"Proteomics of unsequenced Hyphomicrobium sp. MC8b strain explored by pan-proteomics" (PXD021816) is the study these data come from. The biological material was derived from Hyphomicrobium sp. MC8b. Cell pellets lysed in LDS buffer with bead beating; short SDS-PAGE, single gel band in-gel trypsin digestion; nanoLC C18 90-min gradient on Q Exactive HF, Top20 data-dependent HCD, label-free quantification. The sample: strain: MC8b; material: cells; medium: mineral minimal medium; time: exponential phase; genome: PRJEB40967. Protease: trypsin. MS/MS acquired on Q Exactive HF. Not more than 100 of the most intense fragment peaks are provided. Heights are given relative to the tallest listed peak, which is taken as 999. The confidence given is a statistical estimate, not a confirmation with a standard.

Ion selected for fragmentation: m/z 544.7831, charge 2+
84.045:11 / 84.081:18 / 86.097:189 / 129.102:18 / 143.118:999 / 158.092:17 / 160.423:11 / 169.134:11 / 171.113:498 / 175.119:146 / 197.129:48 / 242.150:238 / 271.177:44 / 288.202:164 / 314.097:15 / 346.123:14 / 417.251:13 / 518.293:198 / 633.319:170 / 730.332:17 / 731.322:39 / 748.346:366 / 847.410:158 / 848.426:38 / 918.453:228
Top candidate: GIAVDDTEIR, confident, 99%
Mods: none | Elemental formula: C45H77N13O18 | Calculated mass: 1087.5510 Da | Precursor error: +0.6 ppm | Matched intensity: 95% | Backbone bonds with an ion: 7 of 9 | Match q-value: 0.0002 | Protein match: DUF1476 domain-containing protein (HYPDE_33493, N0BCW0) | Order not fixed by the main ion series: G1-I2, T7-E8
Peaks accounted for:
175.119  y1 +R
288.202  y2 +I
518.293  y4 +TE
633.319  y5 +D
748.346  y6 +D
847.410  y7 +V
918.453  y8 +A
171.113  b2 +GI
242.150  b3 +A
158.092  y1-NH3
271.177  y2-NH3
730.332  y6-H2O
731.322  y6-NH3
143.118  a2
346.123  int(DTE)
84.045  imm. E-H2O
86.097  imm. L/I